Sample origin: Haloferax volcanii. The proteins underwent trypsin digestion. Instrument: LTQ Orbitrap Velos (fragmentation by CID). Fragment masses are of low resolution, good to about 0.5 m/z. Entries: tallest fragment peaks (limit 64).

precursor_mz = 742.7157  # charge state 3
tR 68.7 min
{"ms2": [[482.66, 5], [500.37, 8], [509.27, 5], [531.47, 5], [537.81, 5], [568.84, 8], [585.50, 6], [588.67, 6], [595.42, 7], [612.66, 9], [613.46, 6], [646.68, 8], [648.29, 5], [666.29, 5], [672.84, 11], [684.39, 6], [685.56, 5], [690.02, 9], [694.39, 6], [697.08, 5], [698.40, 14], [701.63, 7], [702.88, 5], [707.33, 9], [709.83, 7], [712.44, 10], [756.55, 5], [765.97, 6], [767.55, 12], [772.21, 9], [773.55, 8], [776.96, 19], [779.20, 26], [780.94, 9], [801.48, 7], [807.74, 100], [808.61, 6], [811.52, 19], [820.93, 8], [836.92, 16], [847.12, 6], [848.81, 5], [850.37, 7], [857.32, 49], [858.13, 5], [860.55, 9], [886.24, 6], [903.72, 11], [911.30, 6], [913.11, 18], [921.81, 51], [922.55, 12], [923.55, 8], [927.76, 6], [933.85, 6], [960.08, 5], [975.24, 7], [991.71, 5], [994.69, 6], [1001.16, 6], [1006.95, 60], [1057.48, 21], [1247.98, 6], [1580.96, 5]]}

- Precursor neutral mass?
  Applying (m/z − 1.00728) × 3 yields 2225.125 Da.

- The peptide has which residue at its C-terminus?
  Lysine, symbol K.

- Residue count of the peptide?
  21 residues.

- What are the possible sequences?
  * ITGIEVGPEQRADEAEVADVK | 0.99

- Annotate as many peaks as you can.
  531.47 → y5
595.42 → b6-H2O
767.55 → b8
779.20 → y14++
807.74 → y15++
857.32 → y16++
860.55 → y8
921.81 → y17++
1006.95 → y19++
1057.48 → y20++